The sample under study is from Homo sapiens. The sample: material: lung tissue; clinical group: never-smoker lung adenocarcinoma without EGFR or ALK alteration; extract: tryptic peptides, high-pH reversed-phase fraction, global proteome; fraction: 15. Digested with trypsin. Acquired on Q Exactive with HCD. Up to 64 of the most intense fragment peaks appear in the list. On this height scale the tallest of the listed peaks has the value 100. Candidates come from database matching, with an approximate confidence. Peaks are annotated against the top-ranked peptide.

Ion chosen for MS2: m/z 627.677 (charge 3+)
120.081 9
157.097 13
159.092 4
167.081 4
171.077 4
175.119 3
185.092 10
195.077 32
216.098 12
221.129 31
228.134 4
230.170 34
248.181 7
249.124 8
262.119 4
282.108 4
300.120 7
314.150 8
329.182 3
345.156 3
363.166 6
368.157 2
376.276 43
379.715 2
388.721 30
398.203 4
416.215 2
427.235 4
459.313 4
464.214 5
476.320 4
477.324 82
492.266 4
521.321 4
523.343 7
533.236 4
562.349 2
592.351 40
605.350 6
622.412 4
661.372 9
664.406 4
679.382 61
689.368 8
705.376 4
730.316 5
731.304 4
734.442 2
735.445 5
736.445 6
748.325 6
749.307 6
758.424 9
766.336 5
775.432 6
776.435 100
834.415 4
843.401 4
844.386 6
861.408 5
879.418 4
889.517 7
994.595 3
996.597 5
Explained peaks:
* 376.276 = y1
* 477.324 = y2
* 592.351 = y3
* 679.382 = y4
* 776.435 = y5
* 388.721 = y5(2+)
* 889.517 = y6
* 249.124 = b2
* 363.166 = b3
* 464.214 = b4
* 766.336 = b8
* 879.418 = b9
* 459.313 = y2-H2O
* 661.372 = y4-H2O
* 758.424 = y5-H2O
* 379.715 = y5-H2O(2+)
* 345.156 = b3-H2O
* 533.236 = b5-H2O
* 748.325 = b8-H2O
* 749.307 = b8-NH3
* 861.408 = b9-H2O
* 221.129 = a2
* 157.097 = int(PS-CO)
* 167.081 = int(PS-H2O)
* 185.092 = int(PS)
* 216.098 = int(NT)
* 228.134 = int(GGL)
* 262.119 = int(FN)
* 282.108 = int(PSD-H2O)
* 300.120 = int(PSD)
* 329.182 = int(TGGL)
* 120.081 = immonium F
* 230.170 = intact tag
Peptide call: TFNTSTGGLLLPSDTK[TMT6plex]
Estimated probability: 99%
Modified residues: a TMT 6/10/11-plex tag on K16
Calculated mass: 1880.0094 Da